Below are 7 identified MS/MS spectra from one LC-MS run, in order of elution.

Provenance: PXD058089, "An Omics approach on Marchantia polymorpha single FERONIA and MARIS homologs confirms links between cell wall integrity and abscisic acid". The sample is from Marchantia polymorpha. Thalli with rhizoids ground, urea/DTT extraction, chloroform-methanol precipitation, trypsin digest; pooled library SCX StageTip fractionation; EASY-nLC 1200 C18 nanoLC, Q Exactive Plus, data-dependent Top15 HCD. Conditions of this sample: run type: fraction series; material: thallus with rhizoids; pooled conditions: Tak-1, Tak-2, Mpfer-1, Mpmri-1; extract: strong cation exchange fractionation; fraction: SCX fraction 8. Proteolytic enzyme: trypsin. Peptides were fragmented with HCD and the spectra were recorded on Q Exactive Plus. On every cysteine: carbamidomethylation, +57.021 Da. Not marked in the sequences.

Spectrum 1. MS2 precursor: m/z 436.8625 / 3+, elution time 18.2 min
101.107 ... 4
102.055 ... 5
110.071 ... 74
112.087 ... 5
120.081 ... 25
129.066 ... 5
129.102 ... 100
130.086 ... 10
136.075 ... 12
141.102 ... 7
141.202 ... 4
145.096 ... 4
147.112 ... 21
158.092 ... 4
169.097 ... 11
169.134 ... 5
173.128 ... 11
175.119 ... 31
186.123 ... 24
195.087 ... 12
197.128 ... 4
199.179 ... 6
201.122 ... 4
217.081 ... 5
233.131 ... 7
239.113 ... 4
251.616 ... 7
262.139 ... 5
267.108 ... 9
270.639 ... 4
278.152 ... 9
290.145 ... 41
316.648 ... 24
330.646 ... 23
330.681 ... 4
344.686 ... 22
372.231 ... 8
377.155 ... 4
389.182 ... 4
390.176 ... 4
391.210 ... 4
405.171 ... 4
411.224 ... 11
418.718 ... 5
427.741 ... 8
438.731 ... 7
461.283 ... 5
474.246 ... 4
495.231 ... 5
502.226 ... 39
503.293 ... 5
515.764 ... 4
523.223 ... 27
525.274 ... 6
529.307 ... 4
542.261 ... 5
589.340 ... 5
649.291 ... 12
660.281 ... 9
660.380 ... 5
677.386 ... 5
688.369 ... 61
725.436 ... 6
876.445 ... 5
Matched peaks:
175.12	y1
290.15	y2
405.17	y3
502.23	y4
251.62	y4++
649.29	y5
267.11	b2
523.22	b5
660.28	b6
330.65	b6++
158.09	y1-NH3
377.16	b3-H2O
239.11	a2
495.23	a5
102.06	immonium E
110.07	immonium H
112.09	immonium R-NH3
120.08	immonium F
Likeliest peptide: HEQGAHFPDDR [99%]

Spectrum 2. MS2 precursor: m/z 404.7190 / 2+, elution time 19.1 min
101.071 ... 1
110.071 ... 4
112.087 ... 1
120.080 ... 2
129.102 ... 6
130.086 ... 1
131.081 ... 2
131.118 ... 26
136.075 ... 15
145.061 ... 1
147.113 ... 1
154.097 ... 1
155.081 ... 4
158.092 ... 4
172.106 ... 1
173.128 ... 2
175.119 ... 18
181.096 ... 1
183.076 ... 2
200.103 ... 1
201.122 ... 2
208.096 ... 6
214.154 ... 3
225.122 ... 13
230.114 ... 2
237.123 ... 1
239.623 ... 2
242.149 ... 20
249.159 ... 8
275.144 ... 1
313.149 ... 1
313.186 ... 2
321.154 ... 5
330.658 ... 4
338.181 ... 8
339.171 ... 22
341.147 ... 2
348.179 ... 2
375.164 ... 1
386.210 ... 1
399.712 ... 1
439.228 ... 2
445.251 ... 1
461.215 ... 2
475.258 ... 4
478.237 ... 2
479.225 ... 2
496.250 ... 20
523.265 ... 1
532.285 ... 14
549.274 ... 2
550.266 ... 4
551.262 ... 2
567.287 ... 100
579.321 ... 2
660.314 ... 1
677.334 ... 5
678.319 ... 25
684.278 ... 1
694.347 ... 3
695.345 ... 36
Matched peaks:
175.12	y1
338.18	y2
439.23	y3
496.25	y4
567.29	y5
695.35	y6
348.18	y6++
242.15	b2
313.19	b3
158.09	y1-NH3
321.15	y2-NH3
478.24	y4-H2O
479.23	y4-NH3
239.62	y4-H2O++
549.27	y5-H2O
550.27	y5-NH3
275.14	y5-H2O++
677.33	y6-H2O
678.32	y6-NH3
339.17	y6-H2O++
225.12	b2-NH3
214.15	a2
172.11	internal QA-CO
200.10	internal QA
230.11	internal AGT
101.07	immonium Q
112.09	immonium R-NH3
136.08	immonium Y
Likeliest peptide: IQAGTYR [99%]

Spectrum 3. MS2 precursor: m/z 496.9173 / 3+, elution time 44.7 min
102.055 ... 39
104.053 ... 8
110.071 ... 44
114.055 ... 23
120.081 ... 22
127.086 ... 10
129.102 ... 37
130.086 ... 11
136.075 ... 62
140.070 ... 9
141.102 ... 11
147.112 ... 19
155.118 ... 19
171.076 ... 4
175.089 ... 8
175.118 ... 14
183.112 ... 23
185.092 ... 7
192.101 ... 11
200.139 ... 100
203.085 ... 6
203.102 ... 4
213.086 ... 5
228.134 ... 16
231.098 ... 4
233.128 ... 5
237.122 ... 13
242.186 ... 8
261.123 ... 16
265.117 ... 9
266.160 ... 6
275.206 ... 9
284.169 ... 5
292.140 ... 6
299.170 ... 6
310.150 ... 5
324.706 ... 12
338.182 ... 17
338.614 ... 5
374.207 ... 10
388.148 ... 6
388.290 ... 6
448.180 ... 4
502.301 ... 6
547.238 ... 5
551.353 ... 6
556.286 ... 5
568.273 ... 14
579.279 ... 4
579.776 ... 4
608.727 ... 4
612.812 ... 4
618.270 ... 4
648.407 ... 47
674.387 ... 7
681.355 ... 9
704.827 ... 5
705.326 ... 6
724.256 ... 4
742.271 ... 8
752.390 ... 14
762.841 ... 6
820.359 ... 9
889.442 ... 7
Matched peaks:
147.11	y1
275.21	y2
388.29	y3
551.35	y4
648.41	y5
324.71	y5++
612.81	y10++
265.12	b2
742.27	b6
129.10	y1-H2O
130.09	y1-NH3
448.18	b4-H2O
724.26	b6-H2O
237.12	a2
374.21	internal PYL
502.30	internal PYLK
102.06	immonium E
104.05	immonium M
136.08	immonium Y
Likeliest peptide: YTNSM[Oxidation]EVPYLKK [99%]

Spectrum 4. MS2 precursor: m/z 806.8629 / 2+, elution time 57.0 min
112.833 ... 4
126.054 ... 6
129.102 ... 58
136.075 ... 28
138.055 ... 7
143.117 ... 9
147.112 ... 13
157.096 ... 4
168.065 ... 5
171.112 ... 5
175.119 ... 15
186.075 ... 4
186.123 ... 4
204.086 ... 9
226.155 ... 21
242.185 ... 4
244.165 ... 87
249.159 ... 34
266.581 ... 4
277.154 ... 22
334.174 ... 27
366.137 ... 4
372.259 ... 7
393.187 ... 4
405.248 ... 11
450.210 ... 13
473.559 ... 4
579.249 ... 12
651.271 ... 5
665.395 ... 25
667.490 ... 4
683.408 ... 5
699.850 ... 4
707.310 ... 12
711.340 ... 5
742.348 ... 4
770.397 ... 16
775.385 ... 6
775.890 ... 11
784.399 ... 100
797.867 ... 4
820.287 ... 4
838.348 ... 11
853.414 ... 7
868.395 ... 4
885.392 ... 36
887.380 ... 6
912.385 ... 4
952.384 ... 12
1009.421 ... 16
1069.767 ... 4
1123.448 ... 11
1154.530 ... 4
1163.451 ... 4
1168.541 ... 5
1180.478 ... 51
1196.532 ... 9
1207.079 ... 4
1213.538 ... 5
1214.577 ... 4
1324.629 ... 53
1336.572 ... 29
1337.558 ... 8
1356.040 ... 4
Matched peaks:
175.12	y1
393.19	y3
450.21	y4
579.25	y5
707.31	y6
838.35	y7
952.38	y8
1009.42	y9
1123.45	y10
1180.48	y11
1336.57	y13
277.15	b2
334.17	b3
775.39	b8
1163.45	y11-NH3
249.16	a2
797.87	precursor-H2O++
136.08	immonium Y
Likeliest peptide: YLGVGNGNMQEGSMR [99%]

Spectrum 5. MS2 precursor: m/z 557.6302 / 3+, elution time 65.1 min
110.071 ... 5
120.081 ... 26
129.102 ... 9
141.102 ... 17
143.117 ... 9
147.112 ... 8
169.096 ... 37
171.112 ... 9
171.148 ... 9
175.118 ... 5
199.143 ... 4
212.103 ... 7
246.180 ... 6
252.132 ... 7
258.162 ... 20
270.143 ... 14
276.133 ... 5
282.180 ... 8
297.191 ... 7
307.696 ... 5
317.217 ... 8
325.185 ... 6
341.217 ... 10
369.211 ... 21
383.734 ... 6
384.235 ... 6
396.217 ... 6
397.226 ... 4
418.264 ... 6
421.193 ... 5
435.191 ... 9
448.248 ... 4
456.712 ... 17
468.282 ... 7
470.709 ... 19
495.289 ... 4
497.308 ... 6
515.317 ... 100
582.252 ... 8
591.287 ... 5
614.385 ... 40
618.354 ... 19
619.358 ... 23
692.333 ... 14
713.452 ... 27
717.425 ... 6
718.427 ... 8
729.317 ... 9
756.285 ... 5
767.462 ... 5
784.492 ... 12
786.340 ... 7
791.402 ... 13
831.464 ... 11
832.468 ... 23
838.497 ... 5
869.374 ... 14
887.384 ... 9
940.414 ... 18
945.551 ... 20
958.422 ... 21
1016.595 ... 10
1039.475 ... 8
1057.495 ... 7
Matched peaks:
147.11	y1
246.18	y2
317.22	y3
418.26	y4
515.32	y5
258.16	y5++
614.39	y6
307.70	y6++
713.45	y7
784.49	y8
582.25	b5
729.32	b6
786.34	b7
887.38	b8
958.42	b9
1057.50	b10
129.10	y1-H2O
497.31	y5-H2O
767.46	y8-NH3
384.24	y8-NH3++
869.37	b8-H2O
940.41	b9-H2O
470.71	b9-H2O++
1039.48	b10-H2O
143.12	internal AV-CO
171.11	internal AV
171.15	internal VV-CO
199.14	internal VV
252.13	internal PTA-H2O
270.14	internal PTA
369.21	internal VPTA
110.07	immonium H
120.08	immonium F
Likeliest peptide: LSHDEFGTAVVPTAVK [99%]

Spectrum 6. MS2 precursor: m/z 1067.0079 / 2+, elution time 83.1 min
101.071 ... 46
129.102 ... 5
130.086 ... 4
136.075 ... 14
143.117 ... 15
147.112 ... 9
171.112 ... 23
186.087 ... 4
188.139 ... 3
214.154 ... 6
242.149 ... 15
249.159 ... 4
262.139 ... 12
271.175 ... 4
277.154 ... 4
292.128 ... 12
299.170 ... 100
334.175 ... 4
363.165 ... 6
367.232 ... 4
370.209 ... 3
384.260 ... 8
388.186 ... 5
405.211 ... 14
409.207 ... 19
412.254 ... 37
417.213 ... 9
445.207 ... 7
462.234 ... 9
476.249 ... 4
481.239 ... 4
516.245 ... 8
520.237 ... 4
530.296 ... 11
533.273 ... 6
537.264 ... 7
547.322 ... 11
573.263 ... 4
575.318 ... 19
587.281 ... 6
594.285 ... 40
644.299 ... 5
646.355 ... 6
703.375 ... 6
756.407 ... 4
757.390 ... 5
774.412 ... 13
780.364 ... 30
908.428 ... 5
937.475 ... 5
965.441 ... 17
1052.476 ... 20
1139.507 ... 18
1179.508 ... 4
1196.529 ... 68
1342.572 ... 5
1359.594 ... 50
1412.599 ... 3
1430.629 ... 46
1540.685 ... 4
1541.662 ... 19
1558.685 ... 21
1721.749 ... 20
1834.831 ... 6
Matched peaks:
147.11	y1
262.14	y2
409.21	y3
537.26	y4
594.29	y5
780.36	y6
908.43	y7
965.44	y8
1052.48	y9
1139.51	y10
1196.53	y11
1359.59	y12
1430.63	y13
1558.69	y14
1721.75	y15
1834.83	y16
171.11	b2
299.17	b3
412.25	b4
575.32	b5
703.38	b6
774.41	b7
937.48	b8
129.10	y1-H2O
130.09	y1-NH3
520.24	y4-NH3
1179.51	y11-NH3
1342.57	y12-NH3
1540.69	y14-H2O
1541.66	y14-NH3
756.41	b7-H2O
757.39	b7-NH3
143.12	a2
271.18	a3
384.26	a4
547.32	a5
186.09	internal GQ
214.15	internal LQ-CO
242.15	internal LQ
249.16	internal LY-CO
277.15	internal LY
292.13	internal YQ
363.17	internal YQA
405.21	internal QLY
476.25	internal LYQA
533.27	internal QLYQ
101.07	immonium Q
136.08	immonium Y
Likeliest peptide: GLQLYQAYGSSGQWGQFDK [99%]

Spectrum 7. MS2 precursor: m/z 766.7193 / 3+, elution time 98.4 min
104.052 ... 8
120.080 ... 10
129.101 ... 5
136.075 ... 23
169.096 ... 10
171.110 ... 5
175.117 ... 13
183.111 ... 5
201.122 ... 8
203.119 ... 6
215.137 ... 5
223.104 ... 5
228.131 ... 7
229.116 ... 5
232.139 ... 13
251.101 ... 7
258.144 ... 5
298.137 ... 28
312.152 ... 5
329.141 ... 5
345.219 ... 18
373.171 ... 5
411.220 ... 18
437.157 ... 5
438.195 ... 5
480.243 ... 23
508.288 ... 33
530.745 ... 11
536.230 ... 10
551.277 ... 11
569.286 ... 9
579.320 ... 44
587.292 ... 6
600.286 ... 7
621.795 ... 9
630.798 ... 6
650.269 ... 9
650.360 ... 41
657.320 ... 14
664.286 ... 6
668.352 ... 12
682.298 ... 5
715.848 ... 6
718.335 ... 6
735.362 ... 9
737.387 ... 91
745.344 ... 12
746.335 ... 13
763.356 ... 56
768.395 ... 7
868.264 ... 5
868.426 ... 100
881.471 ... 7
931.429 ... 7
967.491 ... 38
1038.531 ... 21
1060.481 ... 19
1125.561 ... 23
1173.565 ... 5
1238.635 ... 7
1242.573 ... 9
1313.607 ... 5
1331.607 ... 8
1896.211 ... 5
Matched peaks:
175.12	y1
232.14	y2
345.22	y3
508.29	y4
579.32	y5
650.36	y6
737.39	y7
868.43	y8
967.49	y9
1038.53	y10
1125.56	y11
1238.64	y12
768.40	y15++
251.10	b2
437.16	b4
536.23	b5
650.27	b6
763.36	b7
1060.48	b10
1173.57	b11
745.34	b7-H2O
746.34	b7-NH3
1242.57	b12-H2O
1313.61	b13-H2O
223.10	a2
735.36	a7
169.10	internal PA
171.11	internal AV
183.11	internal LS-H2O
201.12	internal LS
228.13	internal NI
258.14	internal SAV
298.14	internal PAE
329.14	internal DVN
373.17	internal SADV
411.22	internal IPAE
569.29	internal PAELSA
104.05	immonium M
136.08	immonium Y
Likeliest peptide: YSADVNIPAELSAVMSAAYIGR [99%]